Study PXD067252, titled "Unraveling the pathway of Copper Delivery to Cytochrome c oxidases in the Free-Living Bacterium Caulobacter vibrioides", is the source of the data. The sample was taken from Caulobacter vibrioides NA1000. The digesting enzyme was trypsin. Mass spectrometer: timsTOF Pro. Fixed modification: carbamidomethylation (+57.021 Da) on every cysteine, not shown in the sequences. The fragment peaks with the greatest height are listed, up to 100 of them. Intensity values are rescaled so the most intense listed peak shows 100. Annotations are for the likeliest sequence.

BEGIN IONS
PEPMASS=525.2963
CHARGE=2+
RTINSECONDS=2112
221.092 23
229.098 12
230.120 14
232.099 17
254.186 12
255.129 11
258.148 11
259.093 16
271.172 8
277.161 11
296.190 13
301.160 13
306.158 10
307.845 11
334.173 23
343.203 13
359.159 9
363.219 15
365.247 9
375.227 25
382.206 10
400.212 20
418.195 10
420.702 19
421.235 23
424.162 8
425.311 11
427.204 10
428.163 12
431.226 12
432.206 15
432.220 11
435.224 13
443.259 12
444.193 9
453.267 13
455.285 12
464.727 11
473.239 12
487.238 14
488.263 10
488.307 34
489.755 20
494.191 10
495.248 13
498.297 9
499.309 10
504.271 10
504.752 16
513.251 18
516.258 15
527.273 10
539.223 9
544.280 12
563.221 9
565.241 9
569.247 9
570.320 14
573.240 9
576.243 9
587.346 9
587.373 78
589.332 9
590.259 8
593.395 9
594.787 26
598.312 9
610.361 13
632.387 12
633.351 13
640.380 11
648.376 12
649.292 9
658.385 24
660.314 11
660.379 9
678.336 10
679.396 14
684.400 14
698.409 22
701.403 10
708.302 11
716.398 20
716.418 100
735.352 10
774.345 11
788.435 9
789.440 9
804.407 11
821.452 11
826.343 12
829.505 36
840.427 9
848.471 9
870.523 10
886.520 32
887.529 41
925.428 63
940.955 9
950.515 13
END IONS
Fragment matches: y3 +VEK 375.227; y4 +I 488.307; y5 +V 587.373; y6 +E 716.418; y7 +I 829.505; y8 +G 886.520; b2 +YG 221.092; b3 +I 334.173; y2-H2O 258.148; y6-H2O 698.409; b5-H2O 544.280; int. IEVI 455.285
Putative peptide: YGIEVIVEK
P(correct): 99%
Calculated mass: 1048.5805 Da | Precursor error: -2.3 ppm | Matched intensity: 26% | Precursor neutral mass: 1048.578 Da | Order taken from the database: V7-K9